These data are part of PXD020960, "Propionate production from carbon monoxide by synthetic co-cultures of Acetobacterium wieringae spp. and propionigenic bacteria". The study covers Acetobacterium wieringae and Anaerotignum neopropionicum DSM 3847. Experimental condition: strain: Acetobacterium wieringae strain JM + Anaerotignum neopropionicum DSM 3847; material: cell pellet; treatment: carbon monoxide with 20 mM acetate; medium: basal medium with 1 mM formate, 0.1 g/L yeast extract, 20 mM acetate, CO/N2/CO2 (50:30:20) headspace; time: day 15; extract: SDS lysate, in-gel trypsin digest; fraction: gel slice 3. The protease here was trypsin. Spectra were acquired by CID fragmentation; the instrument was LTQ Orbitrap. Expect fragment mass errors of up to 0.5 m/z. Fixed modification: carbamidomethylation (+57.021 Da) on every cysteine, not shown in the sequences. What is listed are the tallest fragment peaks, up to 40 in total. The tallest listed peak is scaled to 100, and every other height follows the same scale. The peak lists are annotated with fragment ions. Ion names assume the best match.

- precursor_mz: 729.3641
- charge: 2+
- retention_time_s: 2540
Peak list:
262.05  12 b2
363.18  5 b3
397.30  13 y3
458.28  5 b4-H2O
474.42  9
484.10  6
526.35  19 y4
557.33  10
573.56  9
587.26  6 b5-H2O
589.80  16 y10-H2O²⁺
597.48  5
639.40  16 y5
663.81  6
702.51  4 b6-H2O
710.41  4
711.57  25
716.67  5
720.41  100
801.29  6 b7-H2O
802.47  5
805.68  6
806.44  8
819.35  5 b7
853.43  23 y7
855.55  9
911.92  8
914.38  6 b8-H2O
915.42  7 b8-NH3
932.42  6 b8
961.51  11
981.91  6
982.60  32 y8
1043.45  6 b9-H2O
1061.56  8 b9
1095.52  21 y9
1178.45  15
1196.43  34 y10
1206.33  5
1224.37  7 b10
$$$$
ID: FNTLEDVLEYSK, secure
Precursor error: +3.5 ppm
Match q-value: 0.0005
Organism: Anaerotignum neopropionicum
Precursor neutral mass: 1456.714 Da
Residues the ladder does not order: F1-N2, D6-V7, S11-K12